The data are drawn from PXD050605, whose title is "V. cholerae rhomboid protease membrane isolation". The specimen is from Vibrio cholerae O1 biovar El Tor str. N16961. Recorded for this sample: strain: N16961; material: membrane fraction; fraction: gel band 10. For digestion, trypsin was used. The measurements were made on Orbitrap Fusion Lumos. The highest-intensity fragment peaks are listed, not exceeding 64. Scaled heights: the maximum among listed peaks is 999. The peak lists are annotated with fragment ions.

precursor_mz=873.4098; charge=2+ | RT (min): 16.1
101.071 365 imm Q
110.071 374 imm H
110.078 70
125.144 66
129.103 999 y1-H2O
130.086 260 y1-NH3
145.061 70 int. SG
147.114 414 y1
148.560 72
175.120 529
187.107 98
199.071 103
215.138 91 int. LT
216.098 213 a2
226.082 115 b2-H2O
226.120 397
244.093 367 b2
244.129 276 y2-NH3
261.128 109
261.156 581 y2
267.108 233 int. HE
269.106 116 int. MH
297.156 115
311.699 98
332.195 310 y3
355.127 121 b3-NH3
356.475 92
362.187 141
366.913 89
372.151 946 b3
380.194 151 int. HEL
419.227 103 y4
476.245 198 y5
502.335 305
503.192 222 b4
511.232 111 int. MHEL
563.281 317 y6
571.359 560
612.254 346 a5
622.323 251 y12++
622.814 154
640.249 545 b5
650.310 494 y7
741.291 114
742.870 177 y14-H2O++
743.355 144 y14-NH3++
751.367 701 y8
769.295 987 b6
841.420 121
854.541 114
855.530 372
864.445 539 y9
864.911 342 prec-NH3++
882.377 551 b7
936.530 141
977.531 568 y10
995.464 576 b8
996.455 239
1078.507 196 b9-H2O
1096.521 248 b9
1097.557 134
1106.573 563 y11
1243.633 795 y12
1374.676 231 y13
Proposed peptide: NEQMHELLTSSGSANK
Certainty: 0.99
Lower-ranked matches: -
Modifications: none
Calculated mass: 1744.8050 Da
Mass error: +0.0 ppm
Matched intensity: 78%
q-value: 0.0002
Source protein: ATP synthase subunit delta (atpH, Q9KNH2)
Residues: 41-56
Measured neutral mass: 1744.805 Da
Order taken from the database: N1-E2